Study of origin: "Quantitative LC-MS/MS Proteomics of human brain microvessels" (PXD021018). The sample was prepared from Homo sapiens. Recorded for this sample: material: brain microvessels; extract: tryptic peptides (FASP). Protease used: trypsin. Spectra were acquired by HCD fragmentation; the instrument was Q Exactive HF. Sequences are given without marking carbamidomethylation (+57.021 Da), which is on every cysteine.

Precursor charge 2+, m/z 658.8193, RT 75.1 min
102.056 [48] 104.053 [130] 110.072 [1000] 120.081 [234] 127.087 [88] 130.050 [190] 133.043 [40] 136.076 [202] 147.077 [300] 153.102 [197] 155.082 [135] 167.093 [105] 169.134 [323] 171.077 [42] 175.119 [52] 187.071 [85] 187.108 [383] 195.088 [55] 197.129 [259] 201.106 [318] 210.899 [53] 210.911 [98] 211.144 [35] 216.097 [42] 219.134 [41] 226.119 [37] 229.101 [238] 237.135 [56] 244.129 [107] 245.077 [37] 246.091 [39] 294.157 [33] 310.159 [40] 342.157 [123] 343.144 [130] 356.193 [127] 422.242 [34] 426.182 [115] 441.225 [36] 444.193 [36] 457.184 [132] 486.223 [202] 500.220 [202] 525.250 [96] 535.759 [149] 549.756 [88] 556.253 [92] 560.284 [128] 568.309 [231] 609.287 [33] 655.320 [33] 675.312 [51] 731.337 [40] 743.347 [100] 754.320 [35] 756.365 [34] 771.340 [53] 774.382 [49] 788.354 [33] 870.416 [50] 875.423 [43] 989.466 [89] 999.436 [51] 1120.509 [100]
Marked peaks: 219.134: y2 +VT, 356.193: y3 +H, 560.284: y5 +FG, 675.312: y6 +D, 774.382: y7 +V, 875.423: y8 +T, 989.466: y9 +N, 1120.509: y10 +M, 609.287: y11^2+ +P, 197.129: b2 +VP, 549.756: b10^2+, 102.056: y1-18, 756.365: y7-18, 310.159: b3-18, 525.250: b5-18, 169.134: a2, 294.157: GHV internal, 342.157: FGH internal, 343.144: PMN internal, 441.225: FGHV internal, 444.193: PMNT internal, 457.184: DFGH internal, 104.053: immonium M, 110.072: immonium H, 120.081: immonium F
Best hit: VPMNTVDFGHVT, probability 99%
Mods: none; Formula: C58H89N15O18S; Calculated mass: 1315.6231 Da; Error: +0.7 ppm; Share of listed intensity explained: 44%; Cleavages seen: 9 of 11; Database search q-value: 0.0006; Protein match: Synaptotagmin-1 (SYT1, P21579); Position in protein: 246-257; Species: Homo sapiens; Cleavage: one end was not made by the enzyme